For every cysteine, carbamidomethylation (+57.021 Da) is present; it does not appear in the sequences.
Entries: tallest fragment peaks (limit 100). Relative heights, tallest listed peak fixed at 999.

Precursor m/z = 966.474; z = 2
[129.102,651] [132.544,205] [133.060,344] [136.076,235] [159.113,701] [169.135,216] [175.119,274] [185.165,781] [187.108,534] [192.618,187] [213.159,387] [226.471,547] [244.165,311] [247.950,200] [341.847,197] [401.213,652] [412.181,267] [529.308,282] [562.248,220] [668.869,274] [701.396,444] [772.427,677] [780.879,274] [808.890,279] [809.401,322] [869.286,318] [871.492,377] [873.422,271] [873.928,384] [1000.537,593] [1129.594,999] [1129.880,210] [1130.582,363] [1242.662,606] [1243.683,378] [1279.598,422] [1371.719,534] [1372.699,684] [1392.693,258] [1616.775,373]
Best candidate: SVEGGMEIEEVAATKPER (prob. 0.99)
Modified residues: none
Share of listed intensity explained: 51%
Cleavages seen: 12 of 17
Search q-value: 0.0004
Precursor neutral mass: 1930.933 Da
Annotated peaks: 159.113 is a2; 175.119 is y1; 187.108 is b2; 401.213 is y3; 412.181 is b5-H2O; 529.308 is y4; 701.396 is y6; 772.427 is y7; 808.890 is y15²⁺; 871.492 is y8; 873.422 is y16²⁺; 873.928 is y16²⁺ isotope; 1000.537 is y9; 1129.594 is y10; 1242.662 is y11; 1371.719 is y12; 1616.775 is y15

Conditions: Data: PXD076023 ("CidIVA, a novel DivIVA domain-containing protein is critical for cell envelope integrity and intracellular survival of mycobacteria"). The sample: organism: Mycobacterium smegmatis; material: cell lysate immunoprecipitate; treatment: anti-FLAG pull-down; time: 12 h growth. Protein cleavage by trypsin. How were the spectra acquired? On orbitrap, using HCD.